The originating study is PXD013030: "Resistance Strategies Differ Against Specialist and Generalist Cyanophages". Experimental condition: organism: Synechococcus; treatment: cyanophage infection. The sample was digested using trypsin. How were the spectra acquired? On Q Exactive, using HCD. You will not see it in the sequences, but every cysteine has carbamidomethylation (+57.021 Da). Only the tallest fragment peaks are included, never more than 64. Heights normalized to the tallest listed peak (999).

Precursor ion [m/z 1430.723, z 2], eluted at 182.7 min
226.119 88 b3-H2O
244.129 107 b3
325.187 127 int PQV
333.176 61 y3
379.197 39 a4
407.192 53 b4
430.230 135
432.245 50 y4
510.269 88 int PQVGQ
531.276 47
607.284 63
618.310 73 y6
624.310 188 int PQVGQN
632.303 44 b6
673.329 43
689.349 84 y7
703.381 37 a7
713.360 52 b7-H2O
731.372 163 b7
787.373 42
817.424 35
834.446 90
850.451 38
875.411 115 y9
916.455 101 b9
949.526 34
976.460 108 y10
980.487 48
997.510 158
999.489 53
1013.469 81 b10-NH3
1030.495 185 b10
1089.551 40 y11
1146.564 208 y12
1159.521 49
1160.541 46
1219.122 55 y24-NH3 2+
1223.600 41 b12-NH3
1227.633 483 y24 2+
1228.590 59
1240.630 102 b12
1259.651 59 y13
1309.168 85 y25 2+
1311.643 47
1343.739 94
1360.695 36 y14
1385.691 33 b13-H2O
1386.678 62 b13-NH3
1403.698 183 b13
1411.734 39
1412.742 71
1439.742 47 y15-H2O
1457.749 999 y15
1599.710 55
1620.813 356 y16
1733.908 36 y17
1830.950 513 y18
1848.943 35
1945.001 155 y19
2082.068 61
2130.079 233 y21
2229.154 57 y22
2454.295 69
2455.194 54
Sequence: TAAYPQVGQNPIYPTLGLTGEAGEVADK
Estimated confidence: 0.99
Not ruled out: none in contention
Modifications: none; Elemental formula: C127H198N32O43; Residues whose order the peaks leave open: T1-A3, P5-Q6, G8-Q9, G20-E21, G23-E24, A26-K28